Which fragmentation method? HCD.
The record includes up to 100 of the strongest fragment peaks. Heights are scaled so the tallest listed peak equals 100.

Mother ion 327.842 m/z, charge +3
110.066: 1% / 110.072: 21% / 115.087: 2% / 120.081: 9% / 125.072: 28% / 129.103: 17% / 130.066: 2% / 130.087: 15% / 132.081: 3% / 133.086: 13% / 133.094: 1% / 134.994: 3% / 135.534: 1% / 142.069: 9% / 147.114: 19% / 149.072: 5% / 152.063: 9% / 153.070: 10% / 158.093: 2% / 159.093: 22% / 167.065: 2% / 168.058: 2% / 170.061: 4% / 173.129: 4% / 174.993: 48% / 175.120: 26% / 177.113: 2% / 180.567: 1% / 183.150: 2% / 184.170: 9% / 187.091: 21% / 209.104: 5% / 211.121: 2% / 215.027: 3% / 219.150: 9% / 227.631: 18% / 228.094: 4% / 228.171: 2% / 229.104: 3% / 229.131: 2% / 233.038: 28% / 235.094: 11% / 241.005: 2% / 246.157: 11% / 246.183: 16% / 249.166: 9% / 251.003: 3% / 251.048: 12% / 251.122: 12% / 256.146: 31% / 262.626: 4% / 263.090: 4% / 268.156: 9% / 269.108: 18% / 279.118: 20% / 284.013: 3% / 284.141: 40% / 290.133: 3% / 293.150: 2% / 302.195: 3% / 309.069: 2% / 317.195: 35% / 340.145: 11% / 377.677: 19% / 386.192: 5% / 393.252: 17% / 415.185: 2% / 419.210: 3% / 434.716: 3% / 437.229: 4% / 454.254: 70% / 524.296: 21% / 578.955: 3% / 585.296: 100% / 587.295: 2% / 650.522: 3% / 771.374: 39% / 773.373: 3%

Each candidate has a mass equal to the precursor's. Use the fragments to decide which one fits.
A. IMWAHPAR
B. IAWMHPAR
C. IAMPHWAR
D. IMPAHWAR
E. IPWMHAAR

Select E (IPWMHAAR).

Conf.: almost certain
Matched peaks:
- 585.30: y5
- 454.25: y4
- 284.14: PW internal
- 771.37: y6
- 317.20: y3
- 256.15: PW-CO internal
- 175.12: y1
- 159.09: immonium W
- 110.07: immonium H
- 377.68: y6-NH3++
- 227.63: y4++
- 269.11: MH internal
- 340.15: MHA internal
- 246.16: y2
- 386.19: y6++
- 209.10: HA internal
- 437.23: y4-NH3
- 434.72: y7++
- 183.15: a2
- 293.15: y5++
- 158.09: y1-NH3
- 229.13: y2-NH3